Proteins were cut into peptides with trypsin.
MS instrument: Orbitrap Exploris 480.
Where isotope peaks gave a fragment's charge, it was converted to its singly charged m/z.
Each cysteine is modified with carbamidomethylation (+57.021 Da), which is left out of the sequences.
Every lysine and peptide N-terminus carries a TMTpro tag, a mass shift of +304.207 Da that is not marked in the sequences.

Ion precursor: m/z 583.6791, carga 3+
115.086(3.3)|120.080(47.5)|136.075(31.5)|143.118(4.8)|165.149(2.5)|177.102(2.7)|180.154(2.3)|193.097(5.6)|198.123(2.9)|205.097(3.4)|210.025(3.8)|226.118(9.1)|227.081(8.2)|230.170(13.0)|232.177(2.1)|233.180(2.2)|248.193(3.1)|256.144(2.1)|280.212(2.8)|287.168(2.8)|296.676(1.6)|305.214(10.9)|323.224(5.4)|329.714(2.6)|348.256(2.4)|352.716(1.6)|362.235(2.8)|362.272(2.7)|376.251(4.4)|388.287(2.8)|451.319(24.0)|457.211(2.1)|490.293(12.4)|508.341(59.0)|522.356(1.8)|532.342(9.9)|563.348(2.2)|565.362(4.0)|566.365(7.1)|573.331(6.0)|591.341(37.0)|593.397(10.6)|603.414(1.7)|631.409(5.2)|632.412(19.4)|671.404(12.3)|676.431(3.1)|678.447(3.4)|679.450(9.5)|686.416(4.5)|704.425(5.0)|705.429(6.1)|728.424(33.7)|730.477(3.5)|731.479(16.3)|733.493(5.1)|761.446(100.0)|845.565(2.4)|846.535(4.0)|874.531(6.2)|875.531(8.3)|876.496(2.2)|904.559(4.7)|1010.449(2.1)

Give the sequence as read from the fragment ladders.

A precursor at m/z 583.6791 with charge 3+ means a neutral mass of 1748.015 Da.

y fragments, read from the C-terminus, starting with one water and one proton (19.018):
y1 451.319: +432.301 = K(+304.21)
y2 508.341: +57.022 = G
y3 671.404: +163.063 = Y
y4 728.424: +57.020 = G
What remains between the final y ion and the whole peptide (MH+)? 1020.60 = a gap of unknown composition

The b-ion series, read from the N-terminus, with a start of 1.007 (one proton):
b1 362.235: +361.228 = G with the terminal +304.21
b2 490.293: +128.058 = Q
b3 591.341: +101.048 = T
b4 704.425: +113.084 = L/I
b5 761.446: +57.021 = G
b6 874.531: +113.085 = L/I

Joining the ladders at b 874.531 and y 728.424: 147.08 = F

The match is the peptide GQTLGIFGYGK. Its calculated mass is 1748.012 Da. Caveat: nothing in these steps tells L from I.

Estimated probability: 0.99
What each peak is:
- 761.446: b5
- 508.341: y2
- 120.080: imm F
- 591.341: b3
- 728.424: y4
- 136.075: imm Y
- 451.319: y1
- 490.293: b2
- 671.404: y3
- 305.214: intact tag
- 874.531: b6
- 573.331: b3-H2O
- 704.425: b4
- 686.416: b4-H2O
- 846.535: a6
- 205.097: internal-FG
- 676.431: a4
- 362.235: b1
- 177.102: internal-FG-CO
- 563.348: a3